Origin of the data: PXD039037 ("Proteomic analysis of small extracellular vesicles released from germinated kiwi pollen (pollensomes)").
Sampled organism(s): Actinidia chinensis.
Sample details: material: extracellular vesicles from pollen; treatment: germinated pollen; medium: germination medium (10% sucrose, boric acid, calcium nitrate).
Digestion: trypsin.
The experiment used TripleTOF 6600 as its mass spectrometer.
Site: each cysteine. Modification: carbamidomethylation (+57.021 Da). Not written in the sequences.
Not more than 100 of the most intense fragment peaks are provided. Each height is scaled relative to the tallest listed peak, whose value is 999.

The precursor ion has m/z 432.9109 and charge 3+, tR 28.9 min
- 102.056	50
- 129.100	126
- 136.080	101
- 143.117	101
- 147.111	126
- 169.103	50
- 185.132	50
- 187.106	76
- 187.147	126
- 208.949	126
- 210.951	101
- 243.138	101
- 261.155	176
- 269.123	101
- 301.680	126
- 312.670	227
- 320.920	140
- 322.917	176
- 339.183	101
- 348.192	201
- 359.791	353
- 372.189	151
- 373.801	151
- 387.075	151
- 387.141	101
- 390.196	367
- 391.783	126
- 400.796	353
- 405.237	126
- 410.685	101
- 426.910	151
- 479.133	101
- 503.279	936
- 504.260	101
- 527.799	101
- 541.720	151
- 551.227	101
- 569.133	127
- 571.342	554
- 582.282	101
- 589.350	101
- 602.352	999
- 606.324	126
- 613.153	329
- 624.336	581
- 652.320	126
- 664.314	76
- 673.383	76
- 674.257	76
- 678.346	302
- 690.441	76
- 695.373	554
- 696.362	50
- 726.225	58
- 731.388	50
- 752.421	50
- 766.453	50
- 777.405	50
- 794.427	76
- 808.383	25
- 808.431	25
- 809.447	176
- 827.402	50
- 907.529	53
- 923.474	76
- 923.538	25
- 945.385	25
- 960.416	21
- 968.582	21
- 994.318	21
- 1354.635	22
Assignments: 102.056 E immonium; 147.111 y1; 243.138 b2; 261.155 y2; 269.123 internal PNG; 301.680 y5 2+; 372.189 y3-H2O; 390.196 y3; 426.910 prec-H2O 3+; 503.279 y4; 527.799 y10 2+; 602.352 y5; 606.324 b6-H2O; 624.336 b6; 673.383 y6; 678.346 b7-NH3; 695.373 b7; 777.405 b8-NH3; 794.427 b8; 907.529 b9
Suggested sequence: LEIPNGAVIENK
P(correct): 0.99
Chemical formula: C57H97N15O19; Error: +1.8 ppm; Bond coverage: 7 of 11; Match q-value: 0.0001; Precursor neutral mass: 1295.711 Da; Residues whose order the peaks leave open: L1-E2, I3-G6